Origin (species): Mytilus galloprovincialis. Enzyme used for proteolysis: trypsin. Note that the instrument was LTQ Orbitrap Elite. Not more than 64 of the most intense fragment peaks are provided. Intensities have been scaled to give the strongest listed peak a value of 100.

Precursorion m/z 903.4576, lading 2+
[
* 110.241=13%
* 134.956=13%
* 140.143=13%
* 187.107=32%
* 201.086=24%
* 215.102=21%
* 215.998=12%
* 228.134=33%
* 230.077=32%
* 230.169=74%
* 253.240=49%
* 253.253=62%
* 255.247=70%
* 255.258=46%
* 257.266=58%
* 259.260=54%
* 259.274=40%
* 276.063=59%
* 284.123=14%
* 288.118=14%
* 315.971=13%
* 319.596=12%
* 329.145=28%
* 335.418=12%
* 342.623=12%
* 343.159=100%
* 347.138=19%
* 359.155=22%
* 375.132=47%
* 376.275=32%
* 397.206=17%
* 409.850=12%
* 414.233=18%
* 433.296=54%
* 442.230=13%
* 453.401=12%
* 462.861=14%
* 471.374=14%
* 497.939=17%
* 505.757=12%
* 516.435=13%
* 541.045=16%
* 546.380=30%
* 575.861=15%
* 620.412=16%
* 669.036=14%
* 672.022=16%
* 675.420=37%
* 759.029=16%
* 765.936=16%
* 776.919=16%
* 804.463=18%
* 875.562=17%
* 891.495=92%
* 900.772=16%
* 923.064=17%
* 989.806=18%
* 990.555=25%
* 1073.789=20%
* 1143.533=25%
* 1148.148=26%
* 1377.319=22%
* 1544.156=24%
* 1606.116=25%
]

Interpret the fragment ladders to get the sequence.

Precursor: m/z 903.4576; charge: 2+; neutral mass: 1804.901 Da.

Take water plus a proton (19.018) as the start and read the y series from the C-terminus:
y1 376.275: +357.257 = K(+229.16)
y2 433.296: +57.021 = G
y3 546.380: +113.084 = L/I
y4 675.420: +129.040 = E
y5 804.463: +129.043 = E
y6 891.495: +87.032 = S
y7 990.555: +99.060 = V
Intact peptide (MH+) less the final y ion: 815.35 = an open gap

The b series goes from the N-terminus, and its starting value is a proton (1.007):
b2 228.134: +227.127 = a gap that may be A + R, or L/I + N, or Q + V (this step gives no order)
b3 343.159: +115.025 = D
b4 442.230: +99.071 = V

Joining the ladders at b 442.230 and y 990.555: 374.13 = an open gap

Result: <227.127>DV<374.13>VSEELGK[TMT6plex], incomplete where a mass is shown. Any L could be I.

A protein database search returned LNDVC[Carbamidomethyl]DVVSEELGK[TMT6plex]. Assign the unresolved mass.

LN accounts for the 227.127 gap (calc. 227.127).
C[Carbamidomethyl]DV accounts for the 374.13 gap (calc. 374.126).
Whole peptide: calculated 1804.908 Da, measured 1804.901.

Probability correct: 0.99
Explained peaks: 228.134: b2, 230.169: tag ion, 329.145: internal NDV, 343.159: b3, 375.132: internal DVC[Carbamidomethyl], 376.275: y1, 414.233: a4, 433.296: y2, 442.230: b4, 546.380: y3, 675.420: y4, 804.463: y5, 891.495: y6, 990.555: y7